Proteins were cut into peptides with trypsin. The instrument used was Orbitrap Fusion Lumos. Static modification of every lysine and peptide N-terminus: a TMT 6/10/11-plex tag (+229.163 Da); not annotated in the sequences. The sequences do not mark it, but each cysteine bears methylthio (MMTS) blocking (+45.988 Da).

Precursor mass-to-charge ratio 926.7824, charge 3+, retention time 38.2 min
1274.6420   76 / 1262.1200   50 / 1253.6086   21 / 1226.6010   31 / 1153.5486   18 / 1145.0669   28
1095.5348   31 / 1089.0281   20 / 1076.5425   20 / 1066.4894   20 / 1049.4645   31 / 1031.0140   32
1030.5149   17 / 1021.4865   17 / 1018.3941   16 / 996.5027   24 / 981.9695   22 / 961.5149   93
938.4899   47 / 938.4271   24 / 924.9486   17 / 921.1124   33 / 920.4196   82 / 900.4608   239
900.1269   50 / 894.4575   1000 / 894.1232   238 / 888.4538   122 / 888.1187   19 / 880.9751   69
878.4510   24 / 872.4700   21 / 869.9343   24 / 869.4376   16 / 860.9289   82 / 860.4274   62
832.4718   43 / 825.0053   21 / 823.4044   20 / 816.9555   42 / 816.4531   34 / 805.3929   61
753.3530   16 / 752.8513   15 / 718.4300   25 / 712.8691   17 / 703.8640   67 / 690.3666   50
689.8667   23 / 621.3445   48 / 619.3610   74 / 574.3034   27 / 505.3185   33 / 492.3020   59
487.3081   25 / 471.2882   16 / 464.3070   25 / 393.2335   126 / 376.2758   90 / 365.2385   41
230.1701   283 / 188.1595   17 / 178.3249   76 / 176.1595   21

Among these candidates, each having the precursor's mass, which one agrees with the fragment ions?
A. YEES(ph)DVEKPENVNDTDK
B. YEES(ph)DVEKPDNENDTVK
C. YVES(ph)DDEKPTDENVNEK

YVES(ph)DDEKPTDENVNEK, labeled C.

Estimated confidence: 99%
Peak labels:
mz,ion
230.1701,cleaved tag
365.2385,a(1)
376.2758,y(1)
393.2335,b(1)
464.3070,a(2)
487.3081,y(2)-18
492.3020,b(2)
505.3185,y(2)
619.3610,y(3)
621.3445,b(3)
690.3666,b(4)-98
703.8640,b(8)-98^2+
718.4300,y(4)
752.8513,b(8)^2+
753.3530,b(8)^2+ 13C
805.3929,b(5)-98
816.4531,y(10)^2+
816.9555,y(10)^2+ 13C
832.4718,y(5)
860.4274,b(11)-98^2+
860.9289,b(11)-98^2+ 13C
872.4700,y(11)-17^2+
880.9751,y(11)^2+
894.1232,precursor-98^3+
920.4196,b(6)-98
921.1124,precursor-17^3+
924.9486,b(12)-98^2+
938.4899,y(12)^2+
961.5149,y(6)
981.9695,b(13)-98^2+
1018.3941,b(6)
1030.5149,y(14)-98^2+
1031.0140,y(14)-98^2+ 13C
1049.4645,b(7)-98
1076.5425,y(7)
1274.6420,y(9)